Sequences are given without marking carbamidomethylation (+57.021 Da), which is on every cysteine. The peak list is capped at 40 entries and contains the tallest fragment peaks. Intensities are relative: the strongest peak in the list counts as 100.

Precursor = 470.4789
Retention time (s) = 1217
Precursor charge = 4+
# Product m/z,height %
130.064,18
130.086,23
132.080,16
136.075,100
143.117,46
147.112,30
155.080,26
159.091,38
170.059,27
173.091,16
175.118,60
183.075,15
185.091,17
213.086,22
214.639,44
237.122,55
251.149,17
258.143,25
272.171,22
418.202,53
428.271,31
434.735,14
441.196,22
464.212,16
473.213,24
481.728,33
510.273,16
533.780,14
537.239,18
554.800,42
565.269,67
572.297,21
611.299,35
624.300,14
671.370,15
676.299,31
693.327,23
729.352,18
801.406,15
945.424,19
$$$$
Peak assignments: 175.12 y1; 418.20 y4; 565.27 y5; 693.33 y6; 258.14 b2; 729.35 b6; 945.42 b8; 473.21 b8^2; 537.24 b9^2; 676.30 y6-17; 464.21 b8-18^2
Possible sequences:
#1 EKRAEDTDQIQFGGER [99%]
Modified residues: none
Chemical formula: C77H123N25O30
Calculated mass: 1877.8868 Da
Precursor mass error: -0.1 ppm
Source protein: Uncharacterized protein (PHATRDRAFT_49871, B7GC50)
Location: 38-53
Precursor neutral mass: 1877.886 Da

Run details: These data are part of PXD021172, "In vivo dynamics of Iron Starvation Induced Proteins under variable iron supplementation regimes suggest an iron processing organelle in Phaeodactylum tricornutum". Sample species: Phaeodactylum tricornutum. The sample: material: cells. The protein sample was treated with trypsin for digestion. Spectra were acquired on Q Exactive Plus.